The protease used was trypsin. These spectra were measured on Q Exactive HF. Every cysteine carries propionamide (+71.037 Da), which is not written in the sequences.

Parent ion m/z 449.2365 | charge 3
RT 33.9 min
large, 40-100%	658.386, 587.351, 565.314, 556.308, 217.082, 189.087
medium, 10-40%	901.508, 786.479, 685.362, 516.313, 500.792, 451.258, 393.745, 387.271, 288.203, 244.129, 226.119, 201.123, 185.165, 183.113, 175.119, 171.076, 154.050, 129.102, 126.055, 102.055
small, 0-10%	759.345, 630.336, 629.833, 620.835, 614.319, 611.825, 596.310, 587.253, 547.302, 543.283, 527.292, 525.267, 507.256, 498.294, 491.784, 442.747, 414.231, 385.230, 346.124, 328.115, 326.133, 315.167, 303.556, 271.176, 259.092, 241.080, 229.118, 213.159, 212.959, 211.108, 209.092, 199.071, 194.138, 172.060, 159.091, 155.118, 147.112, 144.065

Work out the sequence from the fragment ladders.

Neutral mass 1344.688 Da (precursor m/z 449.2365, 3+).

y series | from C-terminus | start H2O + H+ (19.018):
y1 175.119: +156.101 = R
y2 288.203: +113.084 = L/I
y3 387.271: +99.068 = V
y4 516.313: +129.042 = E
y5 587.351: +71.038 = A
y6 658.386: +71.035 = A
y7 786.479: +128.093 = K
y8 901.508: +115.029 = D
The whole peptide (MH+) lies 444.19 above the last y ion, matching residues left unassigned

b series, read from the N-terminus, starting from a proton (1.007):
b2 217.082: +216.075 = a gap that fits D + T, or E + S (order open)
b3 346.124: +129.042 = E
b? 759.345: +413.221 = residues left unassigned

b 346.124 plus y 901.508 differs from the neutral mass plus two protons by 99.07 = V

Combined: [216.075]EVDKAAEVLR. These steps give only the mass of each gap. L stands for leucine or isoleucine, which have the same mass.

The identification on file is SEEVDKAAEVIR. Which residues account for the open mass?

216.075 = SE (calculated 216.075)
Whole peptide: calculated 1344.689 Da, measured 1344.688.

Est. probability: 0.99
Assignments:
102.055,Imm-E
175.119,y1
185.165,internal-VI-CO
189.087,a2
194.138,y3^2
199.071,b2-H2O
201.123,internal-EV-CO
211.108,internal-EV-H2O
213.159,internal-VI
217.082,b2
229.118,internal-EV
241.080,internal-EE-H2O
244.129,internal-DK
259.092,internal-EE
271.176,y2-NH3
288.203,y2
315.167,internal-DKA
328.115,b3-H2O
346.124,b3
385.230,y7-NH3^2
387.271,y3
393.745,y7^2
414.231,internal-VDKA
442.747,y8-NH3^2
451.258,y8^2
491.784,y9-H2O^2
500.792,y9^2
516.313,y4
556.308,y10-H2O^2
565.314,y10^2
587.351,y5
620.835,y11-H2O^2
629.833,y11^2
630.336,y11^2+i
658.386,y6
759.345,b7
786.479,y7
901.508,y8